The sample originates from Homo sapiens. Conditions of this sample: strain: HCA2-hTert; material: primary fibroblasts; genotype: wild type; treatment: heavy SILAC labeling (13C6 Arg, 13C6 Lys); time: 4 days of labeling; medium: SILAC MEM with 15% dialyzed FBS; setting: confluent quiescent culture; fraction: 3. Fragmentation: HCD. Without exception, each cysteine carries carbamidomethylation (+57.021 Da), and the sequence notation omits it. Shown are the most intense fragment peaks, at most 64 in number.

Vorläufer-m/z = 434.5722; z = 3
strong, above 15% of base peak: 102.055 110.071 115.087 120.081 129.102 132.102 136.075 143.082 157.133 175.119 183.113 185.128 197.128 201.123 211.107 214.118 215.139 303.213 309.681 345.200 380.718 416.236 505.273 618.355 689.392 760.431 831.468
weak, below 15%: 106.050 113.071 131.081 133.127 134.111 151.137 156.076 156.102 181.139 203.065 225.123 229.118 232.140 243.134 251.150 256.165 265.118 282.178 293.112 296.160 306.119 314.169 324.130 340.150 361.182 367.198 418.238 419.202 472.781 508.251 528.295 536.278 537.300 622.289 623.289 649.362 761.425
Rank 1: EVELAAALSDKR (prob. 0.99)
Chemical formula: C55H96N16O20
Mass error: -3.0 ppm
Matched intensity: 62%
Taxon: Homo sapiens
Precursor neutral mass: 1300.695 Da
Residues whose order the peaks leave open: E1-V2
Matched peaks: 175.12 = y1 +R | 303.21 = y2 +K | 418.24 = y3 +D | 505.27 = y4 +S | 618.36 = y5 +L | 309.68 = y5^2+ | 689.39 = y6 +A | 345.20 = y6^2+ | 760.43 = y7 +A | 380.72 = y7^2+ | 831.47 = y8 +A | 416.24 = y8^2+ | 472.78 = y9^2+ +L | 537.30 = y10^2+ +E | 229.12 = b2 +EV | 528.30 = y10-H2O^2+ | 211.11 = b2-H2O | 340.15 = b3-H2O | 102.06 = a1 | 201.12 = a2 | 115.09 = int(AA-CO) | 143.08 = int(AA) | 157.13 = int(LA-CO) | 185.13 = int(LA) | 203.07 = int(SD) | 214.12 = int(AAA) | 215.14 = int(EL-CO) | 225.12 = int(EL-H2O) | 243.13 = int(EL) | 256.17 = int(LAA) | 296.16 = int(ELA-H2O) | 314.17 = int(ELA)